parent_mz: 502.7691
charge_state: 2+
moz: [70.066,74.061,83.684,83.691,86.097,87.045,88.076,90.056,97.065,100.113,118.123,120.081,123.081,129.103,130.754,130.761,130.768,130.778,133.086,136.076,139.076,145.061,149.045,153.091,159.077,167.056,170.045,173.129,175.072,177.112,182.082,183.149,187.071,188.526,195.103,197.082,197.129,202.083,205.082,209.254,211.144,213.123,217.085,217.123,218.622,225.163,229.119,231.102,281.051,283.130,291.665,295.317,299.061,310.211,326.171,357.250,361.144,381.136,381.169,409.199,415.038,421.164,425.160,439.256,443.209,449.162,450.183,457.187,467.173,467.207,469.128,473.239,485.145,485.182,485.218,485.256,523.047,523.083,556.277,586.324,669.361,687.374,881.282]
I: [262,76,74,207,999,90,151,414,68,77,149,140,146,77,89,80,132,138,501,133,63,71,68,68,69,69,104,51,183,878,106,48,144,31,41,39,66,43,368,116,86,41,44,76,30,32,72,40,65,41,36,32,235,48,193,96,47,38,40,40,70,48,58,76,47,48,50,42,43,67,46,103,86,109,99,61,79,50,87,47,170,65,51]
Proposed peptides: {"LPVEFTIDA": 0.99}
Theoretical neutral mass: 1003.5226 Da | Share of listed intensity explained: 34%
Fragment assignments:
immonium P: 70.066
immonium T: 74.061
immonium L/I: 86.097
y1: 90.056
immonium F: 120.081
a2: 183.149
y2-18: 187.071
y2: 205.082
b2: 211.144
b3: 310.211
int. PVE: 326.171
b4: 439.256
int. PVEF: 473.239
b5: 586.324
b6-18: 669.361
b6: 687.374

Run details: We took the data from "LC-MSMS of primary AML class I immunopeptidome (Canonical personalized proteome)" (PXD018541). The sample was prepared from Homo sapiens. Experimental condition: material: leukemic blasts; clinical group: acute myeloid leukemia; extract: MHC class I peptides. The experiment did not involve protease digestion of the sample. Note that the instrument was Q Exactive HF.